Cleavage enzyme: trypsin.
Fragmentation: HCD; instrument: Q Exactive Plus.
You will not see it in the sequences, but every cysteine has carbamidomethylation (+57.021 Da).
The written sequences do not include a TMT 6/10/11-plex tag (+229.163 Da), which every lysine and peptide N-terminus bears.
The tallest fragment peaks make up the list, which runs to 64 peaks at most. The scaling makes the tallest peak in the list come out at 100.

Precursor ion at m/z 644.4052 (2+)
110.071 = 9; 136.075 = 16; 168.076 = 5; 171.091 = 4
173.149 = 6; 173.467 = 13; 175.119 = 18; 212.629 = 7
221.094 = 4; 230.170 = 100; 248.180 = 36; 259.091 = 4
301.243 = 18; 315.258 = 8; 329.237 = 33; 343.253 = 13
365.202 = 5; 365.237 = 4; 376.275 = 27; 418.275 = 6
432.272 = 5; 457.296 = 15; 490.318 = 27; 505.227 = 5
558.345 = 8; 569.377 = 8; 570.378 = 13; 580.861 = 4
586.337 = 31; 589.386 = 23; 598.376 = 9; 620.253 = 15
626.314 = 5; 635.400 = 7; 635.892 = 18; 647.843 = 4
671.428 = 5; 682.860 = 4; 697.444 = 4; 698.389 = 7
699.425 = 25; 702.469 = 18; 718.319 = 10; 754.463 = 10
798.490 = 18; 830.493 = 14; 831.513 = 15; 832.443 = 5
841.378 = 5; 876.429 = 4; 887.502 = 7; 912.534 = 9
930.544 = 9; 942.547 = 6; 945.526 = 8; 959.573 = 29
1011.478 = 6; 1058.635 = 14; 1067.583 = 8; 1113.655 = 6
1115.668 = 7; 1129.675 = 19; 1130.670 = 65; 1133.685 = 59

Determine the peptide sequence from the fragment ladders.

Precursor (2+) at m/z 644.4052: neutral mass 1286.796 Da.

The y ladder begins at 19.018 (water plus a proton) and is read from the C-terminus:
y1 376.275: +357.257 = K(+229.16)
y2 490.318: +114.043 = N
y3 589.386: +99.068 = V
y4 702.469: +113.083 = L/I
y5 831.513: +129.044 = E
y6 959.573: +128.060 = Q
From the last y ion to the intact peptide (MH+): 328.23 = V with the terminal +229.16

Starting from a proton (1.007), the b series reads from the N-terminus:
b1 329.237: +328.230 = V with the terminal +229.16
b2 457.296: +128.059 = Q
b3 586.337: +129.041 = E
b4 699.425: +113.088 = L/I
b5 798.490: +99.065 = V
b6 912.534: +114.044 = N
From the final b ion to the whole peptide (MH+ minus water): 357.26 = K(+229.16)

Result: VQEIVNK, 1286.796 Da (calculated). The ladders do not distinguish L from I.

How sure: 0.99
Interpreted peaks: 230.170 = whole tag; 329.237 = b1; 586.337 = b3; 959.573 = y6; 376.275 = y1; 490.318 = y2; 699.425 = b4; 589.386 = y3; 798.490 = b5; 702.469 = y4; 301.243 = a1; 635.892 = prec-NH3++; 457.296 = b2; 831.513 = y5; 912.534 = b6; 558.345 = a3; 635.400 = prec-H2O++; 942.547 = y6-NH3; 671.428 = a4